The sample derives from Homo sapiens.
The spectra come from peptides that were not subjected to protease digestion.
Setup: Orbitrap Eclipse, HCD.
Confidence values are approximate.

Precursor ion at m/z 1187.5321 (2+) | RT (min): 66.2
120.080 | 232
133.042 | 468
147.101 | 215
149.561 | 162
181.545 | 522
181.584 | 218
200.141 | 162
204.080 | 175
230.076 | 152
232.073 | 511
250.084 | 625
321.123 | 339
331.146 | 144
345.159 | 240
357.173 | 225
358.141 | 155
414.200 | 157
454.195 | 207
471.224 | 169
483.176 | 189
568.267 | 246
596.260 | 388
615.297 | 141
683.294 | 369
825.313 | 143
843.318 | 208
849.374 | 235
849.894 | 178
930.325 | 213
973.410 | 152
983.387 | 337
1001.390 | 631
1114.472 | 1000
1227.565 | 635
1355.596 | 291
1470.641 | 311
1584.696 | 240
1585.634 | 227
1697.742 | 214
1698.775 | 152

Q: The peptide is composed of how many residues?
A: 22 amino acid residues.

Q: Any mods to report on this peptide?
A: Yes, specifically carbamidomethylation on C3, carbamidomethylation on C7 and carbamidomethylation on C21.

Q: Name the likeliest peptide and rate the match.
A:
1. NAC[+57.0215]HLSC[+57.0215]SALLQDNIADAVAC[+57.0215]A (99%)

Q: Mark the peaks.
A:
133.042 imm(C(cam))
230.076 int(DN)
232.073 y2-H2O
250.084 y2
321.123 y3
357.173 int(LQD)
414.200 int(DNIA)
483.176 b4
568.267 a5
596.260 b5
683.294 b6
825.313 b7-H2O
843.318 b7
849.374 b15^2
983.387 b9-H2O
1001.390 b9
1114.472 b10
1227.565 b11
1355.596 b12
1470.641 b13
1584.696 b14
1697.742 b15

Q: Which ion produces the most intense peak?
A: The identity of the m/z 1114.472 peak is b10: the first 10 residues (NACHLSCSAL), charge 1+.